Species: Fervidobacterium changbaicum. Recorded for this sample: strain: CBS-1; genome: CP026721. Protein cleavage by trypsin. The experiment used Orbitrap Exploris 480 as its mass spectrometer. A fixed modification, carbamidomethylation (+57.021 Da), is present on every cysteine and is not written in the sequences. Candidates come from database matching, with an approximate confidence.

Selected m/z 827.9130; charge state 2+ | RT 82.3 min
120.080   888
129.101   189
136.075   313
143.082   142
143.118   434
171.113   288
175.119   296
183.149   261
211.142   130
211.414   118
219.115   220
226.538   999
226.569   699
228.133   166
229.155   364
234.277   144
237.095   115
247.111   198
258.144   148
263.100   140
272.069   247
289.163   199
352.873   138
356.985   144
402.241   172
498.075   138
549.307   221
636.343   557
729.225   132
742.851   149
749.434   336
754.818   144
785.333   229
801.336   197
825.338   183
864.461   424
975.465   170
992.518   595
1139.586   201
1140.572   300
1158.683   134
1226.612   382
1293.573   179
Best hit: GLSGNSFQDISFLNR
Reliability: very strong, 99%
Modifications: none | Elemental formula: C72H111N21O24 | Theoretical neutral mass: 1653.8111 Da | Explained intensity: 46% | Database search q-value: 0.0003 | Protein match: 2-amino-4-hydroxy-6-hydroxymethyldihydropteridine diphosphokinase (folK, A0ABX5QTM5) | Residues: 58-72 | Precursor neutral mass: 1653.811 Da
Peaks accounted for:
120.080   888 = imm(F)
129.101   189 = n/a
136.075   313 = n/a
143.082   142 = n/a
143.118   434 = a2
171.113   288 = b2
175.119   296 = y1
183.149   261 = n/a
211.142   130 = n/a
211.414   118 = n/a
219.115   220 = n/a
226.538   999 = n/a
226.569   699 = n/a
228.133   166 = LN internal
229.155   364 = n/a
234.277   144 = n/a
237.095   115 = n/a
247.111   198 = n/a
258.144   148 = b3
263.100   140 = n/a
272.069   247 = n/a
289.163   199 = y2
352.873   138 = n/a
356.985   144 = n/a
402.241   172 = y3
498.075   138 = n/a
549.307   221 = y4
636.343   557 = y5
729.225   132 = n/a
742.851   149 = y13(2+)
749.434   336 = y6
754.818   144 = n/a
785.333   229 = n/a
801.336   197 = n/a
825.338   183 = n/a
864.461   424 = y7
975.465   170 = n/a
992.518   595 = y8
1139.586   201 = y9
1140.572   300 = n/a
1158.683   134 = n/a
1226.612   382 = y10
1293.573   179 = n/a